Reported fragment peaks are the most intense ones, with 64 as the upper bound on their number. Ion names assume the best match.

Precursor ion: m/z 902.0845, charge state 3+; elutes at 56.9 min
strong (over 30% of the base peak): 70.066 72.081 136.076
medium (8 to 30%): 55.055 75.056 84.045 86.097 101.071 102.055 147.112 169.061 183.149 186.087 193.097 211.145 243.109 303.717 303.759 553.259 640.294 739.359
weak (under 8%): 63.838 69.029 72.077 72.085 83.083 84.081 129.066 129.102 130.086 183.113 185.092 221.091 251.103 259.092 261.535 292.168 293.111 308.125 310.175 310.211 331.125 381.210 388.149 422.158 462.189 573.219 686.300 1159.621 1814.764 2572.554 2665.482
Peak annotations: y1 (147.112), y2 (310.175), y3 (381.210), y5 (553.259), y6 (640.294), y7 (739.359), b2 (186.087), b4 (388.149), b6 (573.219), b7 (686.300), y1-18 (129.102), y1-17 (130.086), b2-17 (169.061), int PI-28 (183.149), int SP (185.092), int GY-28 (193.097), int PI (211.145), int GY (221.091), int NQ (243.109), int YS (251.103), int EE (259.092), int YE (293.111), int GYS (308.125), int PIV (310.211), int QSD (331.125), imm P (70.066), imm V (72.081), imm E-18 (84.045), imm K-17 (84.081), imm L/I (86.097), imm Q (101.071), imm E (102.055), imm Y (136.076)
Best hit: GQSDGQLNQYEEVGYSPIVSGDAYK
Chance of being right: 0.90
Modifications: none
Calculated monoisotopic mass: 2703.2300 Da
Bonds covered: 10 of 24
Source protein: Gram-positive cocci surface proteins LPxTG domain-containing protein (R53137_KAKDMLNK_01483, A0ABM9N162)
Protein positions: 1239-1263
Protein's organism: Fructobacillus tropaeoli
Neutral mass: 2703.232 Da
Residues whose order the peaks leave open: G1-Q2, S3-D4, G5-Q6, N8-I18, G21-D22

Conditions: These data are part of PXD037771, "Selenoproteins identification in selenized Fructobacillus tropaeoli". The sample analysed here came from Fructobacillus tropaeoli. Recorded for this sample: strain: CRL 2034; material: cell-free extract; medium: MRSf; time: 24 h growth; extract: size-exclusion chromatography selenium peak fraction, trypsin digest. Peptides were produced with trypsin as the protease. Instrument and fragmentation method: Q Exactive HF, HCD.